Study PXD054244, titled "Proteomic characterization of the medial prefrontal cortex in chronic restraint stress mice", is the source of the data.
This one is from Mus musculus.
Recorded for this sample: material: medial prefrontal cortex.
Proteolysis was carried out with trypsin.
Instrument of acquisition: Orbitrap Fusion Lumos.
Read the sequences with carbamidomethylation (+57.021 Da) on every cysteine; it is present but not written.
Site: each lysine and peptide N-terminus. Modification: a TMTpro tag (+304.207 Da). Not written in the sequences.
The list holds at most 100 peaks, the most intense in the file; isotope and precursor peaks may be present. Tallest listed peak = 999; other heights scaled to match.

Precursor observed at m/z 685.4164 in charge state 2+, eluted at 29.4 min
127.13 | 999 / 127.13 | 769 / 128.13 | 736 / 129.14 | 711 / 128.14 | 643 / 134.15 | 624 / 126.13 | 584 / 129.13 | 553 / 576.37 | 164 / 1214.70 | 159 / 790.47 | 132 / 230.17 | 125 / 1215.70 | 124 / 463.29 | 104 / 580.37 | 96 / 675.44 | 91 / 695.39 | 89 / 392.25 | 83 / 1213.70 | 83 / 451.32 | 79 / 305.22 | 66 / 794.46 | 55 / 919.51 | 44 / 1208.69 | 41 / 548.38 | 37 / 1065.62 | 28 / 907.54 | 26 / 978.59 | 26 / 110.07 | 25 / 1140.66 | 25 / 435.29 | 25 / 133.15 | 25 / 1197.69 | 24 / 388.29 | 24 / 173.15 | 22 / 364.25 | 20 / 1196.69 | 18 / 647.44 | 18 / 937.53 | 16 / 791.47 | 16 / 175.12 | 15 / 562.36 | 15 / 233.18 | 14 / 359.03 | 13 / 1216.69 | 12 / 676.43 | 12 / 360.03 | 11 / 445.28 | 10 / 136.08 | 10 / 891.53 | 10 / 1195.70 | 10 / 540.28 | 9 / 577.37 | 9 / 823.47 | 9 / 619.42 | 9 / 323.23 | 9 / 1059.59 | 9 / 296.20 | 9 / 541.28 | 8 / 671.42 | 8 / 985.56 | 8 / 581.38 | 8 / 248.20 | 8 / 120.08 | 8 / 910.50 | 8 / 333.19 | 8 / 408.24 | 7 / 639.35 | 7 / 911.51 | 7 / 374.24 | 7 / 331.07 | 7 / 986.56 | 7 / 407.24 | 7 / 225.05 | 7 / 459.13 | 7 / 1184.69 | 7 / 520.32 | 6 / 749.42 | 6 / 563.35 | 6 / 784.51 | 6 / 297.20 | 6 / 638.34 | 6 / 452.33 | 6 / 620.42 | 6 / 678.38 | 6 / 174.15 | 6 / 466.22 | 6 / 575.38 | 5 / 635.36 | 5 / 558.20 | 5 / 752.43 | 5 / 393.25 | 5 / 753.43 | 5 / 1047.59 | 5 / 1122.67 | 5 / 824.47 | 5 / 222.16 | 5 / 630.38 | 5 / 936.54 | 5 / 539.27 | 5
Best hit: SALVDEK, probability 0.99
Mods: only the fixed ones
Formula: C48[13C]14H106N10[15N]4O19
Error: +5.3 ppm
From protein: Glutaredoxin-related protein 5, mitochondrial (Glrx5, Q80Y14)
Order taken from the database: none
What each peak is: y1 451.32 | y2 580.37 | y3 695.39 | y4 794.46 | y5 907.54 | y6 978.59 | b1 392.25 | b2 463.29 | b3 576.37 | b4 675.44 | b5 790.47 | b6 919.51 | b2-H2O 445.28 | a1 364.25 | a2 435.29 | a3 548.38 | a4 647.44 | tag ion 305.22 | tag reporter 126.13 | tag reporter 127.13 | tag reporter 127.13 | tag reporter 128.13 | tag reporter 128.14 | tag reporter 129.13 | tag reporter 129.14 | tag reporter 133.15 | tag reporter 134.15 | b1 iso1 393.25 | y1 iso1 452.33 | b3 iso1 577.37 | b5 iso1 791.47